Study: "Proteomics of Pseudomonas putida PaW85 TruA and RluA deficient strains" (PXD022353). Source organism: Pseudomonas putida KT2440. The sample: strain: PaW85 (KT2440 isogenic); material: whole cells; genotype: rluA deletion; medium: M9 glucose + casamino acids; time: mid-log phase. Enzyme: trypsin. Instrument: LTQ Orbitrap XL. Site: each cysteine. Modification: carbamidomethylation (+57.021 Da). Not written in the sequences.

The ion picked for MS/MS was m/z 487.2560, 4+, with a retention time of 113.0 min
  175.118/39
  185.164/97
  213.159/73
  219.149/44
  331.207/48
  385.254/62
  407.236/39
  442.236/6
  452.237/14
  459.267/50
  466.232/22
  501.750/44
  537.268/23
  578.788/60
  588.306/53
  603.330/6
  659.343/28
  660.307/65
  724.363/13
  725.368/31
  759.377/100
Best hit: VLTHHDDIAATLAEQGVR
Conf.: 0.99
Modifications: none | Backbone bonds with an ion: 9 of 17 | Order taken from the database: V1-L2, T3-I8, T11-L12, G16-V17
Fragment matches: {"y1": 175.12, "a2": 185.16, "b2": 213.16, "y3": 331.21, "y4-NH3": 442.24, "y4": 459.27, "b8^2+": 466.23, "b9^2+": 501.75, "b10^2+": 537.27, "b11-H2O^2+": 578.79, "y5": 588.31, "y6": 659.34}